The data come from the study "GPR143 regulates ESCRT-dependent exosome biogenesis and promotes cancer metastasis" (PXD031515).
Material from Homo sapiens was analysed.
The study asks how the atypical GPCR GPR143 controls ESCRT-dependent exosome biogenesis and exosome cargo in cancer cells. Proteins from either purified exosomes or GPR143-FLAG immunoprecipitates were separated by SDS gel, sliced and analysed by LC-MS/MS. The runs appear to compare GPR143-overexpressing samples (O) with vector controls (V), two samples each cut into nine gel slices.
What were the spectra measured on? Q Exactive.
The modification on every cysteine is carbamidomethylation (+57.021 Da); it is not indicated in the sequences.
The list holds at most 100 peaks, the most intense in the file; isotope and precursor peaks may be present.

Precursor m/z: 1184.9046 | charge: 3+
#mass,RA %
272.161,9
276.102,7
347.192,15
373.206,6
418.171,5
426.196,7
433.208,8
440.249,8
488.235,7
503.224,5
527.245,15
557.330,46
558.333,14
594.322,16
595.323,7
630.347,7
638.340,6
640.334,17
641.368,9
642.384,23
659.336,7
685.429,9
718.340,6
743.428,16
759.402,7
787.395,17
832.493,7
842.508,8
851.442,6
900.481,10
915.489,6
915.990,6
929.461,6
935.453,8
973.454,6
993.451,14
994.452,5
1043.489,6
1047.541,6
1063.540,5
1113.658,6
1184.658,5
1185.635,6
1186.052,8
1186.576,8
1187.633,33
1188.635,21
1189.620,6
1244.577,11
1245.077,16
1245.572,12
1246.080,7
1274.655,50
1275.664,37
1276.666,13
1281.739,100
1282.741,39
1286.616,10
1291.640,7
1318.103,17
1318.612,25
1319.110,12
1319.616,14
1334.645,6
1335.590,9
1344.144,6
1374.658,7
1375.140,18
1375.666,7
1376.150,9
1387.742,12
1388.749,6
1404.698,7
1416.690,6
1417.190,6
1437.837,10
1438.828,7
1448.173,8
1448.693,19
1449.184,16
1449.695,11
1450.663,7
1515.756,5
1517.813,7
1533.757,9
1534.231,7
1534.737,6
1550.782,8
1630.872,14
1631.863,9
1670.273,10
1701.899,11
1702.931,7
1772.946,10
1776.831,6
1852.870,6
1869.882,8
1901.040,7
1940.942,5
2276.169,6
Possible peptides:
* TLGTDGLFLFSSLDTDGDM[+15.9949]YISPEEFKPIAEK	99%
Modifications: oxidation on M19
Elemental formula: C160H242N34O55S
Monoisotopic mass: 3551.6905 Da
Precursor mass error: +0.4 ppm
Bonds covered: 17 of 31
Source protein: Selenoprotein N (SELENON, Q9NZV5)
Position in protein: 67-98
Protein's organism: Homo sapiens
Measured neutral mass: 3551.692 Da
Residues whose order the peaks leave open: T1-G3, G6-L7, S11-D14, T15-D16, G17-M19, P23-E25, P28-I29, A30-K32
Interpreted peaks:
1274.66	y11
557.33	y5
1275.66	y11 M+1
1187.63	y10
1318.61	y23++ M+1
1188.64	y10 M+1
1448.69	y25++ M+1
1375.14	y24++ M+1
787.40	b8-H2O
1318.10	y23++
640.33	b7-H2O
1245.08	y22++ M+1
1449.18	y25++ M+2
594.32	y10++
347.19	y3
527.25	b6-H2O
1319.62	y23++ M+3
558.33	y5 M+1
1276.67	y11 M+2
1245.57	y22++ M+2
1319.11	y23++ M+2
1387.74	y12
1449.70	y25++ M+3
1244.58	y22++
900.48	b9-H2O
1533.76	y13-NH3
272.16	b3
685.43	y6
1448.17	y25++
935.45	y16++
433.21	DGLF internal
1550.78	y13
1869.88	y16
1374.66	y24++
488.24	b5
832.49	y7
1246.08	y22++ M+3
1047.54	b10-H2O
1043.49	y18++
1534.74	y13-NH3 M+1
1189.62	y10 M+2
1852.87	y16-NH3
1776.83	prec++
373.21	b4
1388.75	y12 M+1